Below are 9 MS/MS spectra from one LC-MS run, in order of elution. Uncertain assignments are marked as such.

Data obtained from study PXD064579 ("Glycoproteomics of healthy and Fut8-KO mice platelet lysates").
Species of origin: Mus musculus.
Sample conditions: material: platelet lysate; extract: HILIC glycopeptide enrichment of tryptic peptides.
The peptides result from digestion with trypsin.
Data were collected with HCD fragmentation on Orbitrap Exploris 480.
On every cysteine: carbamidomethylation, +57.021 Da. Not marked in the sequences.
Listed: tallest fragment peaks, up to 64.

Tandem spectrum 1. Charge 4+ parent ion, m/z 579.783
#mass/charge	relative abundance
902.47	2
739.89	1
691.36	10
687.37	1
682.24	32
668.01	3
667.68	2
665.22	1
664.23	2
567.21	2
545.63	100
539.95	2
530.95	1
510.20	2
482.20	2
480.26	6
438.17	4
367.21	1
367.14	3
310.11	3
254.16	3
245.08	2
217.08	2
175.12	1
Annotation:
175.12 → y1
902.47 → y8
691.36 → y12^2
545.63 → y14^3
667.68 → y18^3
245.08 → b2
510.20 → b5
567.21 → b6
682.24 → b7
664.23 → b7-H2O
217.08 → a2
482.20 → a5
254.16 → PR internal
310.11 → HGD internal
367.14 → GHGD internal
480.26 → PRPE internal
668.01 → y18^3 13C
Possible peptides:
* DEAGHGDPRPEPRPTQSVQSR (high)
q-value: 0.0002

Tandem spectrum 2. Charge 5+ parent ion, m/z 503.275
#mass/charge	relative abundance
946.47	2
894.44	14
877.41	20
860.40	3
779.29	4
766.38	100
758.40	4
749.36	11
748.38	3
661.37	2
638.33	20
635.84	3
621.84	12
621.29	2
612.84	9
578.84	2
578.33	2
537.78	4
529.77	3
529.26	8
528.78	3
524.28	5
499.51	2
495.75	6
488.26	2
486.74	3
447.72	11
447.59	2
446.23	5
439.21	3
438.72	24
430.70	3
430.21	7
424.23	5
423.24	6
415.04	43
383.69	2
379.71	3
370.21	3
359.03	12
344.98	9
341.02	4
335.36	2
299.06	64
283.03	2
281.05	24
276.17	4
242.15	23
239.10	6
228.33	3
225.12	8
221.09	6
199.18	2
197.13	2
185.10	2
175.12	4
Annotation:
446.23 → y4
758.40 → y7
379.71 → y7^2
946.47 → y9
537.78 → y10^2
635.84 → y12^2
424.23 → y12^3
578.33 → b10^2
621.84 → b11^2
529.26 → y10-NH3^2
612.84 → b11-H2O^2
661.37 → b12-H2O^2
578.84 → b10^2 13C
Possible peptides:
* KKEQKPFTPASPVQSTPSKPSDK (high)
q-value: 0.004
Probably mixed in: IQQNTFTR, charge 2, m/z 504.27; its peaks: y1 175.12, b2 242.15, y2 276.17, b3 370.21, y3 423.24, y4 524.28, y5 638.33, y6 766.38, y7 894.44

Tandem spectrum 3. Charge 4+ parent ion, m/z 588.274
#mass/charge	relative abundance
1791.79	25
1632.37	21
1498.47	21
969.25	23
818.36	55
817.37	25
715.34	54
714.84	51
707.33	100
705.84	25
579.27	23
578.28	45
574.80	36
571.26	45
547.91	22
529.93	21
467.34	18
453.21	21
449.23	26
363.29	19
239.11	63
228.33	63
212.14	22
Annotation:
449.23 → y4
578.28 → y5
707.33 → y6
239.11 → b2
571.26 → b5
714.84 → b13^2
817.37 → y7-H2O
818.36 → y7-NH3
705.84 → b13-H2O^2
715.34 → b13^2 13C
Possible peptides:
* HTFGQKPSLSTEDSQEENTSK (high)
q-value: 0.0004

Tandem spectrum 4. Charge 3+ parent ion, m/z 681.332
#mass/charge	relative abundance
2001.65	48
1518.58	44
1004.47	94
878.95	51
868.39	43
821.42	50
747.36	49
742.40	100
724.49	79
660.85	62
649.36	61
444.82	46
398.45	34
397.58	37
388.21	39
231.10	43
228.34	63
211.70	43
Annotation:
724.49 → y6
660.85 → y11^2
742.40 → y12^2
821.42 → y14^2
Possible peptides:
* DNGNGTYSCSYVPRKPVK (low)

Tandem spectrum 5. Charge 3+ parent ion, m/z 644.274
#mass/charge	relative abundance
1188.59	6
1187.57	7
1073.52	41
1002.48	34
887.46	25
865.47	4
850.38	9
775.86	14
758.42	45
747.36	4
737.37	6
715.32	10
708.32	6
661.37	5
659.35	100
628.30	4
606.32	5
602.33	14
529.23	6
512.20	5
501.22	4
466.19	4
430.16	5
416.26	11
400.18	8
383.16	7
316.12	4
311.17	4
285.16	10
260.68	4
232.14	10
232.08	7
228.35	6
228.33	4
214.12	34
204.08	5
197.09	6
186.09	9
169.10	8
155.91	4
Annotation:
606.32 → y5
737.37 → y6
865.47 → y7
628.30 → y10^2
708.32 → y11^2
850.38 → y13^2
232.08 → b2
204.08 → a2
Possible peptides:
* ACFHCETCKMTLNMK (high)
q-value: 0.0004
Probably mixed in: VNADEVGGEALGR, charge 2, m/z 643.82; its peaks: b2 214.12, y2 232.14, b3 285.16, b4 400.18, y4 416.26, b5 529.23, y6 602.33, y8 758.42, y9 887.46, y12 1187.57

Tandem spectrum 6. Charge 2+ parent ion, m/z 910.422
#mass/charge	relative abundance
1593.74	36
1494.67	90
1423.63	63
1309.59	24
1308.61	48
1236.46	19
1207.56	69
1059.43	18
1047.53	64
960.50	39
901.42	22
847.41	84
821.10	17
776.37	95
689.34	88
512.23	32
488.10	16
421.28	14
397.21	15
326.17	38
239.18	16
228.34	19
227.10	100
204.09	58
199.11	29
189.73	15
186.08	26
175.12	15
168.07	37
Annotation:
175.12 → y1
689.34 → y6
776.37 → y7
847.41 → y8
960.50 → y9
1047.53 → y10
1207.56 → y11
1308.61 → y12
1423.63 → y13
1494.67 → y14
1593.74 → y15
227.10 → b2
326.17 → b3
397.21 → b4
512.23 → b5
199.11 → a2
901.42 → p-H2O^2
Possible peptides:
* PEVADTCSLASPASVCR (very high)
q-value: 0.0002

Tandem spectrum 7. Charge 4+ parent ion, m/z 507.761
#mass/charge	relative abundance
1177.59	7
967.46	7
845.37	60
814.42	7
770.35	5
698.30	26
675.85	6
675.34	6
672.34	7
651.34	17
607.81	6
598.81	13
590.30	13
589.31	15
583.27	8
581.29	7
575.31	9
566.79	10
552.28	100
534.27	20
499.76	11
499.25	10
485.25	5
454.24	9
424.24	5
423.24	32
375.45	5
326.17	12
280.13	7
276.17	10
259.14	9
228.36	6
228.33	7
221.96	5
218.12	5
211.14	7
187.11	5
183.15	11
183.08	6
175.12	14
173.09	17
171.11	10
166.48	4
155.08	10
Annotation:
175.12 → y1
276.17 → y2
423.24 → y3
552.28 → y4
651.34 → y5
326.17 → y5^2
814.42 → y6
607.81 → b11^2
259.14 → y2-NH3
534.27 → y4-H2O
183.08 → b2-H2O
280.13 → b3-H2O
598.81 → b11-H2O^2
173.09 → a2
183.15 → PI-CO internal
211.14 → PI internal
Possible peptides:
* EAPIDKKGNFNYVEFTR (high)
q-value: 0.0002

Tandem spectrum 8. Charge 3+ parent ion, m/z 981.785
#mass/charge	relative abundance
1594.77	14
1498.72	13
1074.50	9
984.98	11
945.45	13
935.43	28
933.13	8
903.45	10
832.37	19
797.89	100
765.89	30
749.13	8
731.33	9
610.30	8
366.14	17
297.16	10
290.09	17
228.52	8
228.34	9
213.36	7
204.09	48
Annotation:
731.33 → y6
832.37 → y7
945.45 → y8
1594.77 → y14
797.89 → y14^2
935.43 → y17^2
984.98 → y18^2
765.89 → y14-CH4SO^2
Possible peptides:
* SGASGPENFQVGSMPPAQQQITSGQM[+15.9949]HR (low)

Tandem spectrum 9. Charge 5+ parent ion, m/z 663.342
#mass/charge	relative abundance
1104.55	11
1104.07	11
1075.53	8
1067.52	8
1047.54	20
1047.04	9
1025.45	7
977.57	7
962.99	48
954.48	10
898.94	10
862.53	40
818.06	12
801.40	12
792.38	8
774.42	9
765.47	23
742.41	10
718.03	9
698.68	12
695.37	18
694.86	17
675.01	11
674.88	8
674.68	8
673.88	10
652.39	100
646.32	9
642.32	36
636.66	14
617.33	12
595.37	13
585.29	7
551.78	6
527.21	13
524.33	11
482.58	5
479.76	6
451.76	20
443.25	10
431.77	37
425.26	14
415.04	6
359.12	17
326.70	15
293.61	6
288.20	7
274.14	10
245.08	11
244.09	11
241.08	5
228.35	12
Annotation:
288.20 → y2
425.26 → y3
524.33 → y4
595.37 → y5
652.39 → y6
326.70 → y6^2
765.47 → y7
862.53 → y8
431.77 → y8^2
694.86 → y14^2
451.76 → b7^2
617.33 → b10^2
673.88 → b11^2
742.41 → b12^2
962.99 → b15^2
642.32 → b15^3
674.68 → b16^3
1047.04 → b17^2
1075.53 → b18^2
1104.07 → b19^2
443.25 → b7-NH3^2
954.48 → b15-NH3^2
244.09 → GGE internal
245.08 → ED internal
359.12 → GGED internal
527.21 → PAGGED internal
695.37 → y14^2 13C
1047.54 → b17^2 13C
Possible peptides:
* KFILREDPAYLHYYDPAGGEDPLGAVHLR (very high)
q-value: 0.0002